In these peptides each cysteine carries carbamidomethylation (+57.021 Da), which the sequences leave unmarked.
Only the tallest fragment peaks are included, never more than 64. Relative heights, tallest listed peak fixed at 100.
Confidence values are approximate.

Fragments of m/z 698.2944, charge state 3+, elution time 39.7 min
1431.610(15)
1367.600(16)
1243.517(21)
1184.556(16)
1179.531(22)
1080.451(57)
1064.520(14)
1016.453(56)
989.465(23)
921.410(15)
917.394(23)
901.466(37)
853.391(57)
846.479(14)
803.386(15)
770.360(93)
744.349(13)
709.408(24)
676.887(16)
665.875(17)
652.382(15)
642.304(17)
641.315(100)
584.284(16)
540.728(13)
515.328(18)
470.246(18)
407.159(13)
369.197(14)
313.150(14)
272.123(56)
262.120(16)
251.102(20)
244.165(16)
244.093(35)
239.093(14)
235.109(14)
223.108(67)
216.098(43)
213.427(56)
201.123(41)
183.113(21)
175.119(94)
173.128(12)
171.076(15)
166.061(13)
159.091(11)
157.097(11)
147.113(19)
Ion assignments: [(175.119, "y1"), (369.197, "y3"), (470.246, "y4"), (584.284, "y5"), (641.315, "y6"), (770.360, "y7"), (917.394, "y8"), (1080.451, "y9"), (540.728, "y9²⁺"), (1243.517, "y10"), (1431.610, "y12"), (157.097, "b2"), (272.123, "b3"), (853.391, "y8-CH4SO"), (1016.453, "y9-CH4SO"), (1367.600, "y12-CH4SO")]
Candidate: VGDFNESTYYM(+15.99)EGNTGHR - 99%
Mods: oxidation on M11 | Formula: C88H125N25O33S | Theoretical neutral mass: 2091.8592 Da | Precursor mass error: +1.0 ppm | Matched intensity: 48% | Backbone bonds with an ion: 12 of 17 | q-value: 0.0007 | Protein: Beta-ureidopropionase (DPMN_001585, A0A9D4RQZ1) | Position in protein: 201-218 | Protein's organism: Dreissena polymorpha | Observed mass: 2091.861 Da | Residues the ladder does not order: V1-G2, F4-E6, S7-T8, G16-H17

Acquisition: Sampled organism(s): Dreissena polymorpha. Protein cleavage by trypsin. Measured on Q Exactive HF.